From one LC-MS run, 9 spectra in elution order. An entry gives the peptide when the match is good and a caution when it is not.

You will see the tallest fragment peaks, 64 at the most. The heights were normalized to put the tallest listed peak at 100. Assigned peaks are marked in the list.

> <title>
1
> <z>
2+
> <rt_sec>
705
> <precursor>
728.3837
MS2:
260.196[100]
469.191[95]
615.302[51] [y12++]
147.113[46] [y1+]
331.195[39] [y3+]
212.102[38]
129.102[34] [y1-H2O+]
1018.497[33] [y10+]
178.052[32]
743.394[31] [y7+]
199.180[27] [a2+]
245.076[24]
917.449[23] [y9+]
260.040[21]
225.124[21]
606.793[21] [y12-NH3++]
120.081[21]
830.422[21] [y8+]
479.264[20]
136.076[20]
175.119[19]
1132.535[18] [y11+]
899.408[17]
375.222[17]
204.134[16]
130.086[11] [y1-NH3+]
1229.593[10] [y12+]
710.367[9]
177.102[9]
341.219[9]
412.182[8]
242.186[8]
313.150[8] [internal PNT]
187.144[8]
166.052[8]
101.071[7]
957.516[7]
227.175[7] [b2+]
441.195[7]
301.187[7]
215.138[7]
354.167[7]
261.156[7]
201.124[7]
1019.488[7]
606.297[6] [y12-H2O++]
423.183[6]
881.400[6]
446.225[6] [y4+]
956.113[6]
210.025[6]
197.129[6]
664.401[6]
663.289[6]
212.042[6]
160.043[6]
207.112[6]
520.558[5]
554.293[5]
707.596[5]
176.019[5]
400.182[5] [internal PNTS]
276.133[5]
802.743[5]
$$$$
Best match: LLPNTSSPLSDPSK
Confidence in the match: fairly high
Calculated monoisotopic mass: 1454.7617 Da | Precursor mass error: -6.1 ppm | Backbone bonds with an ion: 9 of 13 | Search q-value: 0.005

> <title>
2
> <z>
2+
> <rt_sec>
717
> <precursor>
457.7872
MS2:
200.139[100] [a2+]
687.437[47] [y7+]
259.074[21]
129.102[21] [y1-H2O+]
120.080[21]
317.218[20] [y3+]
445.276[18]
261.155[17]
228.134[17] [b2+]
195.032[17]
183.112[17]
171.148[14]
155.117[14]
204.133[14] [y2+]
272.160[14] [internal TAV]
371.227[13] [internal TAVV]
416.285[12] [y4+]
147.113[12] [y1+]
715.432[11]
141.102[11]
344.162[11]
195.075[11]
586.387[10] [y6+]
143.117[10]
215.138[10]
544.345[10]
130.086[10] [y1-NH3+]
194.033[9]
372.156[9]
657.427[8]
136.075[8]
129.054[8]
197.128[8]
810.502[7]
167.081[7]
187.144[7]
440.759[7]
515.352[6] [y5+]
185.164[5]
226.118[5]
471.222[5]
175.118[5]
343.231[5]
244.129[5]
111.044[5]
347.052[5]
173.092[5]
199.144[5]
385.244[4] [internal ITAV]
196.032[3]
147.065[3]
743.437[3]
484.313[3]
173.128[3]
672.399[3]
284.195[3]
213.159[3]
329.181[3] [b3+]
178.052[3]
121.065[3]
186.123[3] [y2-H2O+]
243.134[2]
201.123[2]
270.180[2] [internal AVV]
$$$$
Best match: NITAVVLGK
Confidence in the match: high
Calculated monoisotopic mass: 913.5597 Da | Precursor mass error: +0.2 ppm | Backbone bonds with an ion: 7 of 8 | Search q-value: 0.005

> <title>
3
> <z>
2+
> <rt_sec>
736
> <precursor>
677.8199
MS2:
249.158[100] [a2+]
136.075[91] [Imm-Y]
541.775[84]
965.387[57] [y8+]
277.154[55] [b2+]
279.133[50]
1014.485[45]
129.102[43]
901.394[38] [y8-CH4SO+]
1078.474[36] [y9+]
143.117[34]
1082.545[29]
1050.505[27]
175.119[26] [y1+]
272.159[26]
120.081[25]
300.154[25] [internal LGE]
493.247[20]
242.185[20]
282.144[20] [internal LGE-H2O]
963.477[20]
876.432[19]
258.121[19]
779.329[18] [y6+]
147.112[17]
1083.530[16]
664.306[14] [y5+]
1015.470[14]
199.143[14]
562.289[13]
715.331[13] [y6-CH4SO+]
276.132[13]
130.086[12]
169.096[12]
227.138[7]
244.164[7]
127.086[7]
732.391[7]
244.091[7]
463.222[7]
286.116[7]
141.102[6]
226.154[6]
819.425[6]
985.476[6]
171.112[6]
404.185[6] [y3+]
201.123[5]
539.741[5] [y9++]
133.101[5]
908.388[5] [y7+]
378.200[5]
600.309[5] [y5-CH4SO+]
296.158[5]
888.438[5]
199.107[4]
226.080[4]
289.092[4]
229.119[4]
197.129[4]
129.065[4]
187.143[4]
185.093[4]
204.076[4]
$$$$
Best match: IYLGEDM[Oxidation]LNDR
Confidence in the match: fairly high
Calculated monoisotopic mass: 1353.6235 Da | Precursor mass error: +1.3 ppm | Backbone bonds with an ion: 7 of 10 | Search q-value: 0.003

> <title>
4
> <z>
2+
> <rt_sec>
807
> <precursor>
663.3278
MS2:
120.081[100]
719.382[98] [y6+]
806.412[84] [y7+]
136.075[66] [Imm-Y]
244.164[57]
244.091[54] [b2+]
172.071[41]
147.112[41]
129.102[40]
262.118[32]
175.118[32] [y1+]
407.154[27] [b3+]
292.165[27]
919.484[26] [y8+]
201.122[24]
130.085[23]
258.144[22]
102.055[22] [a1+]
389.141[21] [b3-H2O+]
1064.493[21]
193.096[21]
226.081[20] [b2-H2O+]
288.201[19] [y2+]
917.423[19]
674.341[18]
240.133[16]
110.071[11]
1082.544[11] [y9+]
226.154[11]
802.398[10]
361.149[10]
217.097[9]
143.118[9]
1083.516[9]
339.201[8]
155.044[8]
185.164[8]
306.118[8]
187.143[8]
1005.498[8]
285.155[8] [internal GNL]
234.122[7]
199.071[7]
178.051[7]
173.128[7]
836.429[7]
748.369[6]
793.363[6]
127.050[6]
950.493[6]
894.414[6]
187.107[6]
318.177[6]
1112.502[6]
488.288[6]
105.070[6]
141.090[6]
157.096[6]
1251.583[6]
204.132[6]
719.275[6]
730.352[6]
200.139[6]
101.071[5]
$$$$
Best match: ENYLSPYGNLR
Confidence in the match: fairly high
Calculated monoisotopic mass: 1324.6412 Da | Precursor mass error: -0.1 ppm | Backbone bonds with an ion: 6 of 10 | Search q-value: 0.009

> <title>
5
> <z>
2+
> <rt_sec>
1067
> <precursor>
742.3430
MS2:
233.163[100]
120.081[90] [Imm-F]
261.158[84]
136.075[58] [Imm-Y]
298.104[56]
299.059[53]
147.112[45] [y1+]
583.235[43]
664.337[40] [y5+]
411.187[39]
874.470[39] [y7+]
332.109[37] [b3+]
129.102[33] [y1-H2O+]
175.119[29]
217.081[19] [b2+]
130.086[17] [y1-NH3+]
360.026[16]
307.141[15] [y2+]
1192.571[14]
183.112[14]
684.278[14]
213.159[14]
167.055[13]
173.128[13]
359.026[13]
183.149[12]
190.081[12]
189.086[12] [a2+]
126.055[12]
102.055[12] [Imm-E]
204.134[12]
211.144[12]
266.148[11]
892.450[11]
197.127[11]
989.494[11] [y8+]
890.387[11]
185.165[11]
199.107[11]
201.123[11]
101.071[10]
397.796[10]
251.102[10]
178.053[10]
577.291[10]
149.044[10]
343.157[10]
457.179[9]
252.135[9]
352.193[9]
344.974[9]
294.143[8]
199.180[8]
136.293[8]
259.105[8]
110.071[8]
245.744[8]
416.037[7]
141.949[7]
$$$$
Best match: SEDYDPLPFIC[Carbamidomethyl]K
Confidence in the match: fairly high
Calculated monoisotopic mass: 1482.6701 Da | Precursor mass error: +0.9 ppm | Backbone bonds with an ion: 7 of 11 | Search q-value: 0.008

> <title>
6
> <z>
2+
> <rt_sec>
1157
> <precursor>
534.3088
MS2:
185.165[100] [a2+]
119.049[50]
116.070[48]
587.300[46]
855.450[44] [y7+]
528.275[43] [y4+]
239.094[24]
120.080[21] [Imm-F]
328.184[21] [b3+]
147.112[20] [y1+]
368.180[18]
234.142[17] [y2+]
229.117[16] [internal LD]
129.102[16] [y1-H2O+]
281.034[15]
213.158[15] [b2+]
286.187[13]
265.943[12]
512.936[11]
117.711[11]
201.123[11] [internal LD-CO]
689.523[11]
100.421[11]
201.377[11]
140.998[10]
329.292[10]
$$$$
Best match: VLDLVFFSK
Confidence in the match: fairly high
Calculated monoisotopic mass: 1066.6063 Da | Precursor mass error: -3.0 ppm | Backbone bonds with an ion: 5 of 8 | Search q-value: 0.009

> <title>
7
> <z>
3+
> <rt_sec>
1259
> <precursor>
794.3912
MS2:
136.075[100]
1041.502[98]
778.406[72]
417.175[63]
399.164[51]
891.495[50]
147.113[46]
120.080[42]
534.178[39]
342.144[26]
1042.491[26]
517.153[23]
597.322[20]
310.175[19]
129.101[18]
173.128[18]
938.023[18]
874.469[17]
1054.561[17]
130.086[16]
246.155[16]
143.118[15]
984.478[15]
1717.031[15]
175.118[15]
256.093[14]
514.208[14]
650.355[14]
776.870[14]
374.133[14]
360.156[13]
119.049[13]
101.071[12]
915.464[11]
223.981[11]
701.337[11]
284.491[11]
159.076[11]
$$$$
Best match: none found

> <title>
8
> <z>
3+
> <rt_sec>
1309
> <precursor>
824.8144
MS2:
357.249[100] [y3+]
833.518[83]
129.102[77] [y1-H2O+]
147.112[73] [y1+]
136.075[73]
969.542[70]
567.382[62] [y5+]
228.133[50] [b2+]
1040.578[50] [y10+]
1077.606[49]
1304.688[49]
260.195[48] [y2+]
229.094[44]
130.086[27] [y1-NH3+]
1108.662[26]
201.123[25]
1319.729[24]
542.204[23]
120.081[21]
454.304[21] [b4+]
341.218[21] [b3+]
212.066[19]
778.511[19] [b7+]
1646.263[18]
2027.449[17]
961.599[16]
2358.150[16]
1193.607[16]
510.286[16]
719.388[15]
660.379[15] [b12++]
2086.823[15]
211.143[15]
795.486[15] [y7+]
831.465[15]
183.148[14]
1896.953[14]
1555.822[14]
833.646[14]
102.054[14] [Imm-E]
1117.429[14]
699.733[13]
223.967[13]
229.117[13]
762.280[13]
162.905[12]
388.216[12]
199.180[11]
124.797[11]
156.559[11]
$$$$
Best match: LNLIKPVPSDIEIASSVEPLPIK
Confidence in the match: high
Calculated monoisotopic mass: 2471.4251 Da | Precursor mass error: -1.5 ppm | Backbone bonds with an ion: 11 of 22 | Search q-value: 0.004

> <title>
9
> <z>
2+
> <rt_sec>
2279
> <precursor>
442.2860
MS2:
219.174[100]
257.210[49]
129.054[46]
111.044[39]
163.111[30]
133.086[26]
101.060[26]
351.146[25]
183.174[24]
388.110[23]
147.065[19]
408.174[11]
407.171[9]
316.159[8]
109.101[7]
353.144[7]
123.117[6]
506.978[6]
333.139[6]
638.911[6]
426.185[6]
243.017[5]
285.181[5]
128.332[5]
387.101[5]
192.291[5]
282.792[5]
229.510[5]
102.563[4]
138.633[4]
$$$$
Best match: no peptide assigned

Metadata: The study's record names Dictyostelium discoideum and Salmonella enterica subsp. enterica serovar Typhimurium str. 14028S. Vacuole-enriched fractions run on NuPAGE 4-12% gel, each lane cut into 10 slices, reduced, alkylated, in-gel trypsin digestion, C18 desalting; nano-LC (EASY-nLC 1000, 15 cm C18, 30 min gradient) on Q Exactive Plus, DDA top-10 HCD. Proteins were cut into peptides with trypsin. Note that fragmentation was by HCD.